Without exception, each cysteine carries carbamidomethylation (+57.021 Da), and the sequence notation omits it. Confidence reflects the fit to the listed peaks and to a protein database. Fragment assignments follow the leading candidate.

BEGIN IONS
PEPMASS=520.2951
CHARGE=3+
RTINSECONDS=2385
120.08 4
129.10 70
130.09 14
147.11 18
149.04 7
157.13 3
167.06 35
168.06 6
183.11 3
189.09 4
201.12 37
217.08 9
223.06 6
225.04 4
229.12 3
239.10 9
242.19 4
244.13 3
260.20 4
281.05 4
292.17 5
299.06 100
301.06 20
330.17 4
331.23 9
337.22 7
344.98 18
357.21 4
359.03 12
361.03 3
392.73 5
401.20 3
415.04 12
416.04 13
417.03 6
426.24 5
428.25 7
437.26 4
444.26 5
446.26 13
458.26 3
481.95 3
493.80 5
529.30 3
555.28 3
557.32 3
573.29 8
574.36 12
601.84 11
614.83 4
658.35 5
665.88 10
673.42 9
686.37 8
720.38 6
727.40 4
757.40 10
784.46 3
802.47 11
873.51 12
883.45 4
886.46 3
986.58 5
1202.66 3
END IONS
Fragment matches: 129.10 [y1-H2O]; 201.12 [a2]; 147.11 [y1]; 130.09 [y1-NH3]; 446.26 [y4]; 574.36 [y5]; 873.51 [y8]; 802.47 [y7]; 601.84 [y11(2+)]; 665.88 [y12(2+)]; 757.40 [b7]; 331.23 [y3]; 673.42 [y6]; 573.29 [b5]; 686.37 [b6]; 428.25 [y4-H2O]; 337.22 [y6(2+)]; 986.58 [y9]; 444.26 [y12(3+)]; 493.80 [y9(2+)]; 392.73 [y7-H2O(2+)]; 260.20 [y2]; 242.19 [y2-H2O]; 330.17 [SEL internal]; 614.83 [b11(2+)]; 437.26 [y8(2+)]; 357.21 [b3]; 458.26 [IKSE internal]; 555.28 [b5-H2O]; 886.46 [b8]; 1202.66 [y11]; 229.12 [b2]; 481.95 [y13(3+)]; 557.32 [b10(2+)]; 784.46 [y7-H2O]; 401.20 [SELA internal]
Rank 1: DIKSELAEVKDALK
How sure: high
Chemical formula: C68H119N17O24; Theoretical neutral mass: 1557.8614 Da; Matched intensity: 52%; Backbone bonds with an ion: 12 of 13; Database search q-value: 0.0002; Protein match: EMILIN-2 (EMILIN2, A0A0B8RTQ8); Residues: 185-198; Organism: Sus scrofa; Measured neutral mass: 1557.863 Da; Order not shown by the fragments: S4-E5

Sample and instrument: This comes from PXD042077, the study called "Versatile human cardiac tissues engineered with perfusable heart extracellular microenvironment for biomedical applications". The sample originates from Sus scrofa domesticus. The sample: material: decellularized heart extracellular matrix hydrogel. Cleavage enzyme: trypsin. Mass spectrometer Q Exactive HF, fragmentation HCD.